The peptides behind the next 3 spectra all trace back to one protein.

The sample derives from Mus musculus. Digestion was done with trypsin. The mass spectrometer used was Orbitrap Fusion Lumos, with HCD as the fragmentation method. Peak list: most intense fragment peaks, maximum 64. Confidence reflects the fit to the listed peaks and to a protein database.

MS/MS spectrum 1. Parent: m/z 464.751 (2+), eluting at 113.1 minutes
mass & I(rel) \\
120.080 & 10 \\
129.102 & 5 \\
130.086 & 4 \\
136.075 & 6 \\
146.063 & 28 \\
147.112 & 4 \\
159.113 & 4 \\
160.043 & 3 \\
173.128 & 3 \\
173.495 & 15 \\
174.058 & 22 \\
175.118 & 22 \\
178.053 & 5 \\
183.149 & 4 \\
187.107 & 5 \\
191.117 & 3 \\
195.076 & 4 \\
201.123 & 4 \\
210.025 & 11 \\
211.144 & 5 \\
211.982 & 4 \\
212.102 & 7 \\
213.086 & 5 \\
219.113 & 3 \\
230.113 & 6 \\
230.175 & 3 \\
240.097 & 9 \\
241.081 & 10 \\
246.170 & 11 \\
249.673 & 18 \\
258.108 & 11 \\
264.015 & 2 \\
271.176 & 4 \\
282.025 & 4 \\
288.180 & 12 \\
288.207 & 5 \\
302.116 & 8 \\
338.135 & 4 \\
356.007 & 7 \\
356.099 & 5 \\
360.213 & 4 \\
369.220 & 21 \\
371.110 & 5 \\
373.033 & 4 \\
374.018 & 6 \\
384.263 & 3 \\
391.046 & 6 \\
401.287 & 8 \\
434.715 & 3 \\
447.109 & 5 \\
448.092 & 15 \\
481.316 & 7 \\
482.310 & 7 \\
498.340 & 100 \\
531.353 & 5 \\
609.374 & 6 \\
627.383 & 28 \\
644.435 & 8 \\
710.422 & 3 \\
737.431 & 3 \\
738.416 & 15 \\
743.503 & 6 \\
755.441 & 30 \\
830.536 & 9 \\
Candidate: [+42.0106]-MQEPLLR
Match probability: 99%
Other possibilities: none close
Matched peaks: 146.063 = a1, 174.058 = b1, 175.118 = y1, 183.149 = internal PL-28, 211.144 = internal PL, 230.113 = internal QE-28, 240.097 = internal QE-18, 249.673 = y4(2+), 258.108 = internal QE, 271.176 = y2-17, 288.207 = y2, 302.116 = b2, 369.220 = y6-18(2+), 384.263 = y3-17, 401.287 = y3, 481.316 = y4-17, 498.340 = y4, 609.374 = y5-18, 627.383 = y5, 737.431 = y6-18, 738.416 = y6-17, 755.441 = y6

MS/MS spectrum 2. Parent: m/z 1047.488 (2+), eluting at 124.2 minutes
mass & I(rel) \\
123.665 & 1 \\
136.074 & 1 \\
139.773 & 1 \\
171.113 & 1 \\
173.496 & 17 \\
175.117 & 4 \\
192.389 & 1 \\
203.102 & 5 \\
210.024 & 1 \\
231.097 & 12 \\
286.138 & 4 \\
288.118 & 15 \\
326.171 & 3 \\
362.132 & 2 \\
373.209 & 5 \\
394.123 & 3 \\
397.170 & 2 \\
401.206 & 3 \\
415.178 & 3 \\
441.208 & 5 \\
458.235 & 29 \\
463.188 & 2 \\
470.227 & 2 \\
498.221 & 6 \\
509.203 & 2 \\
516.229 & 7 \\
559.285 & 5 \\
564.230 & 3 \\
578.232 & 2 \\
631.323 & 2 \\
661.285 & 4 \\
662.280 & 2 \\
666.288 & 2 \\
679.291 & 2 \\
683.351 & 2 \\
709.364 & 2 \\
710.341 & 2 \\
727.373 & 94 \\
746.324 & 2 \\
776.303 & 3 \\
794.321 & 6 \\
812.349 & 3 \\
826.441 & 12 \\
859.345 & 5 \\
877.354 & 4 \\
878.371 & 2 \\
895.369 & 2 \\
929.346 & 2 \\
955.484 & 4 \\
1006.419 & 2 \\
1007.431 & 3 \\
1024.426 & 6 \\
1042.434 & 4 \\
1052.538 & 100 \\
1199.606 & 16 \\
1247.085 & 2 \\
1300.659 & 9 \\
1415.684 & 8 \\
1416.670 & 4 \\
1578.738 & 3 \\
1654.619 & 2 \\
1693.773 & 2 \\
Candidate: TEGLDYDTFPEVPATPGER
Match probability: 99%
Other possibilities: none close
Matched peaks: 136.074 = imm(Y), 171.113 = internal GL, 175.117 = y1, 203.102 = a2, 231.097 = b2, 286.138 = internal GLD, 288.118 = b3, 326.171 = internal PEV, 373.209 = a4, 394.123 = internal DYD, 401.206 = b4, 441.208 = y4-17, 458.235 = y4, 498.221 = b5-18, 516.229 = b5, 559.285 = y5, 661.285 = b6-18, 679.291 = b6, 709.364 = y7-18, 710.341 = y7-17, 727.373 = y7, 776.303 = b7-18, 794.321 = b7, 826.441 = y8, 877.354 = b8-18, 895.369 = b8, 955.484 = y9, 1024.426 = b9-18, 1042.434 = b9, 1052.538 = y10, 1199.606 = y11, 1300.659 = y12, 1415.684 = y13, 1578.738 = y14, 1693.773 = y15

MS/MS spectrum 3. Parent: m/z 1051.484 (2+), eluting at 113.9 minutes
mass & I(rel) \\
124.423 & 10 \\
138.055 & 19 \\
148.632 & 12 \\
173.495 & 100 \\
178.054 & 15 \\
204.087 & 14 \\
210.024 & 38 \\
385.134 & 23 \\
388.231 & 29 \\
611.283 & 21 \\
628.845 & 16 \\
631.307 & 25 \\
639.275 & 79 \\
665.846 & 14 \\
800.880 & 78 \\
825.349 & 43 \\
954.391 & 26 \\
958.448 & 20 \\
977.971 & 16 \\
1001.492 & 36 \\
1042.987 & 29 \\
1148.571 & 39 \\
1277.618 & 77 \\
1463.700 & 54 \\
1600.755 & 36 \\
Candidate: ADSEVHWEFEQIQDNVR
Match probability: 99%
Other possibilities: none close
Matched peaks: 385.134 = b4-18, 388.231 = y3, 611.283 = a6, 631.307 = y5, 639.275 = b6, 800.880 = y12(2+), 825.349 = b7, 954.391 = b8, 958.448 = y15(2+), 1001.492 = y8, 1042.987 = p-17(2+), 1148.571 = y9, 1277.618 = y10, 1463.700 = y11, 1600.755 = y12

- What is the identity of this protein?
  Solute carrier family 2, facilitated glucose transporter member 6 (Slc2a6, Q3UDF0).

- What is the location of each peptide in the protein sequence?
  MQEPLLR (1-7), TEGLDYDTFPEVPATPGER (8-26), ADSEVHWEFEQIQDNVR (238-254).

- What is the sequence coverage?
  Covered: 43 of 497 residues = 9%.